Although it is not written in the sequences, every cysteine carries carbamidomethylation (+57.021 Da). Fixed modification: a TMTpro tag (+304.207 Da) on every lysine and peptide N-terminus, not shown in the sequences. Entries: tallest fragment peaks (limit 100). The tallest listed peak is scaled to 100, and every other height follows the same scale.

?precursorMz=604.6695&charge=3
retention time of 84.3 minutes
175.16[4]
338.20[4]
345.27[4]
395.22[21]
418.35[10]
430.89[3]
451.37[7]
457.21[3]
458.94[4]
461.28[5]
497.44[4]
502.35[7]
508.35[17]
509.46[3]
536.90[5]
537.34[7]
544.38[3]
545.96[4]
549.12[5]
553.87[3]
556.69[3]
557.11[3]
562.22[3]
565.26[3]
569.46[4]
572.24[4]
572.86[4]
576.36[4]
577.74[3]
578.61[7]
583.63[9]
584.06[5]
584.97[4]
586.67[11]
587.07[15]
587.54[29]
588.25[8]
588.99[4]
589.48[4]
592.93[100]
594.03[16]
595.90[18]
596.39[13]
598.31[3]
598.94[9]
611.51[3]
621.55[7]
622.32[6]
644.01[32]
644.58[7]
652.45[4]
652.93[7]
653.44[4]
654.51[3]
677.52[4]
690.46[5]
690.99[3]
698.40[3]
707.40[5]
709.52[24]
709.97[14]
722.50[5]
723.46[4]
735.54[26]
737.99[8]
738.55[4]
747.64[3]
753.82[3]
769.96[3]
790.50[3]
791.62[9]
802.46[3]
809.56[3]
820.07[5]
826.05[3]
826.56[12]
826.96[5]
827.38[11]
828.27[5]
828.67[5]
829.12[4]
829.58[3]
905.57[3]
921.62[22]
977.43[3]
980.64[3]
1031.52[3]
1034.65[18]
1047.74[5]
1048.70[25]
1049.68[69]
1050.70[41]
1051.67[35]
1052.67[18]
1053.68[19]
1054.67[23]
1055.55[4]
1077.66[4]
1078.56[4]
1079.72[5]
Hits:
* WTPLNSSTIIGYR | 0.90
Mods: only the fixed ones; Chemical formula: C77[13C]7H131N19[15N]2O23; Calculated mass: 1810.9902 Da; Precursor error: -2.0 ppm; Matched intensity: 17%; Protein match: Fibronectin (FN1, P02751); Measured neutral mass: 1810.987 Da; Stretches of unproven order: W1-L4, N5-S6
Assignments: {"b9-H2O++": 644.01, "b8-H2O++": 587.54, "b10++": 709.52, "y3": 395.22, "y4": 508.35, "b8++": 596.39, "precursor-H2O+++": 598.94, "y6": 722.50, "y2": 338.20, "y1": 175.16, "y4 isotope": 509.46, "y7": 809.56, "b4": 802.46}

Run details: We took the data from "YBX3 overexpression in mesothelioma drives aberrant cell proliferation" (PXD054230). The sample material stems from Homo sapiens. Sample conditions: material: cultured cells; extract: OOPS interface (RNA-bound proteins); mixed conditions: mesothelioma patient-derived cell lines 7T, 8T, 13T and healthy primary control cells. Protease used: trypsin. Run on Orbitrap Fusion Lumos, fragmented with CID. Low-resolution MS/MS; allow 0.5 m/z on fragment masses.